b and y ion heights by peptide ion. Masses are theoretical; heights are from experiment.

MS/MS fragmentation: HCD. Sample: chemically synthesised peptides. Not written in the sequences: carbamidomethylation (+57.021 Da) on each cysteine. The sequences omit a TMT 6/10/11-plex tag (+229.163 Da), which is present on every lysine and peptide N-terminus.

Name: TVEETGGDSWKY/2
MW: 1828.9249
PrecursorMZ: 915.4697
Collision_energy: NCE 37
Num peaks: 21
331.218 93 b1
430.286 50 b2
539.339 65 y2
559.329 75 b3
688.371 67 b4
725.418 28 y3
789.419 27 b5
812.450 88 y4
824.933 16 b11++
846.441 15 b6
903.462 17 b7
927.477 10 y5
984.499 14 y6
1018.489 100 b8
1041.520 30 y7
1105.521 33 b9
1142.568 30 y8
1271.611 15 y9
1291.600 12 b10
1400.653 17 y10
1499.722 13 y11

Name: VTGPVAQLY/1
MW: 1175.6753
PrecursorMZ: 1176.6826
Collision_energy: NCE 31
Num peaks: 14
182.081 2 y1
295.165 2 y2
329.239 34 b1
423.224 2 y3
430.286 33 b2
487.308 33 b3
584.361 10 b4
683.429 64 b5
690.382 7 y6
747.404 5 y7
754.466 69 b6
848.451 7 y8
882.525 100 b7
995.609 50 b8

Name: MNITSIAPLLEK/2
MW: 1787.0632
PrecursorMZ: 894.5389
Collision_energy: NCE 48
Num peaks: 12
361.211 77 b1
376.276 43 y1
475.254 100 b2
505.318 18 y2
588.338 30 b3
618.402 13 y3
689.385 28 b4
776.417 33 b5
828.539 13 y5
889.501 7 b6
899.576 3 y6
960.539 5 b7

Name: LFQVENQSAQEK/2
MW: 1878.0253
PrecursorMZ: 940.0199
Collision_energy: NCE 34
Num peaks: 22
343.254 100 b1
376.276 78 y1
490.323 60 b2
505.318 35 y2
618.381 90 b3
633.377 32 y3
704.414 31 y4
717.450 48 b4
791.446 42 y5
846.492 40 b5
919.505 19 y6
960.535 21 b6
1033.548 32 y7
1088.594 19 b7
1162.590 36 y8
1175.626 12 b8
1246.663 9 b9
1261.659 23 y9
1374.721 9 b10
1389.717 12 y10
1503.764 11 b11
1536.786 19 y11

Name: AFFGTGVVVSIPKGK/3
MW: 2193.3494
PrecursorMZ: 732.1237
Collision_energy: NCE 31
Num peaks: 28
301.207 17 b1
376.276 13 y1
433.297 10 y2
444.308 97 y4++
448.276 13 b2
500.850 21 y5++
544.366 25 y6++
593.900 20 y7++
595.344 12 b3
643.434 12 y8++
652.366 5 b4
692.968 4 y9++
721.479 11 y10++
753.413 8 b5
800.514 13 y12++
810.435 27 b6
874.048 12 y13++
881.537 8 b13++
887.608 100 y4
909.503 41 b7
947.582 9 y14++
1000.692 7 y5
1008.572 18 b8
1087.724 15 y6
1107.640 7 b9
1186.792 8 y7
1194.672 8 b10
1307.756 3 b11

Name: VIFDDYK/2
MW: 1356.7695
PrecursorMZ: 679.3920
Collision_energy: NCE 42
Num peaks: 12
329.239 100 b1
376.276 32 y1
442.323 40 b2
539.339 67 y2
589.391 9 b3
654.366 23 y3
704.418 23 b4
769.393 11 y4
819.445 29 b5
916.461 17 y5
982.508 3 b6
1029.545 13 y6

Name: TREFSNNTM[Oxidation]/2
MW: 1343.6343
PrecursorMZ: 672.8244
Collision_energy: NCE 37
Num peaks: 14
166.053 45 y1
267.101 29 y2
331.218 6 b1
381.144 3 y3
382.219 8 b4++
425.735 12 b5++
482.756 36 b6++
487.319 6 b2
539.778 100 b7++
590.301 55 b8++
616.362 7 b3
850.462 7 b5
964.505 16 b6
1078.548 18 b7

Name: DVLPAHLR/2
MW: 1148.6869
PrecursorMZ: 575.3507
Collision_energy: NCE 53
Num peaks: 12
175.119 51 y1
288.203 8 y2
345.197 100 b1
425.262 3 y3
444.266 55 b2
496.299 1 y4
557.350 43 b3
593.352 4 y5
654.402 9 b4
706.436 1 y6
725.440 7 b5
805.504 3 y7

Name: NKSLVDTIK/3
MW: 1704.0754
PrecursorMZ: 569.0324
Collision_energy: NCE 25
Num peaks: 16
344.213 2 b1
351.239 5 b2++
376.276 17 y1
394.755 6 b3++
451.297 26 b4++
489.360 7 y2
500.831 33 b5++
558.345 100 b6++
590.407 46 y3
608.869 17 b7++
665.411 12 b8++
681.442 2 y8++
705.434 18 y4
804.503 15 y5
917.587 2 y6
1004.619 2 y7

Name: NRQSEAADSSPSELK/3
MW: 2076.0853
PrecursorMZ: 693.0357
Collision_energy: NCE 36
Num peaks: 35
250.661 2 b2++
314.690 1 b3++
344.213 4 b1
358.206 2 b4++
376.276 35 y1
401.747 24 y5++
422.727 13 b5++
445.263 3 y6++
458.246 9 b6++
489.360 32 y2
493.764 9 b7++
500.314 2 b2
551.278 100 b8++
594.794 24 b9++
618.402 18 y3
628.373 1 b3
638.310 27 b10++
686.836 1 b11++
705.434 39 y4
730.352 5 b12++
794.874 10 b13++
802.487 63 y5
844.447 5 b5
851.416 4 b14++
889.519 11 y6
915.485 4 b6
976.551 25 y7
986.522 3 b7
1091.578 5 y8
1101.549 18 b8
1162.615 2 y9
1188.581 5 b9
1233.652 2 y10
1275.613 11 b10
1588.740 1 b13

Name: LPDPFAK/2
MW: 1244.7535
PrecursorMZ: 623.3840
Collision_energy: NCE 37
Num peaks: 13
343.254 67 b1
346.221 7 y4++
376.276 17 y1
440.307 2 b2
447.313 16 y2
452.260 1 y6++
555.334 60 b3
594.381 6 y3
691.434 100 y4
799.455 2 b5
806.461 4 y5
870.492 1 b6
903.514 37 y6